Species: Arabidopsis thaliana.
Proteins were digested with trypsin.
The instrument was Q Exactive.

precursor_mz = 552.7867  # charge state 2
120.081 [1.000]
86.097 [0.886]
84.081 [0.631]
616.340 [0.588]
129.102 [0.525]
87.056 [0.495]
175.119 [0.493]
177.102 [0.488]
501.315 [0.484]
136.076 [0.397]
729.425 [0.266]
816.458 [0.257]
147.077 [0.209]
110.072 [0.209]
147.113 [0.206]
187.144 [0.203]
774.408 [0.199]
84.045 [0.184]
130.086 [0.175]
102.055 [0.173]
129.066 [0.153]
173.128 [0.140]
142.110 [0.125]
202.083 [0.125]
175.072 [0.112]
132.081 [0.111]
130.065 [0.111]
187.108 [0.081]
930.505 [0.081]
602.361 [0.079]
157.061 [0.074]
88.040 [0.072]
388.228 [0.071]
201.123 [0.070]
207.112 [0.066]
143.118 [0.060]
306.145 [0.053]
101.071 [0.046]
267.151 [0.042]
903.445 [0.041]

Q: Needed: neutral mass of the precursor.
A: Taking the proton mass 1.00728 off the m/z and then multiplying by 2 gives 1103.559 Da.

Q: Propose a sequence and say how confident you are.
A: SSNSLDLNVR 99%

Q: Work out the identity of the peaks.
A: {"86.10": "imm(L/I)", "87.06": "imm(N)", "88.04": "imm(D)", "147.08": "a2", "157.06": "b2-H2O", "175.07": "b2", "175.12": "y1", "388.23": "y3", "501.32": "y4", "616.34": "y5", "729.43": "y6", "816.46": "y7", "930.51": "y8"}

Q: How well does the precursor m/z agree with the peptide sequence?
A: Error in ppm: +1.6 (calculated m/z 552.7858).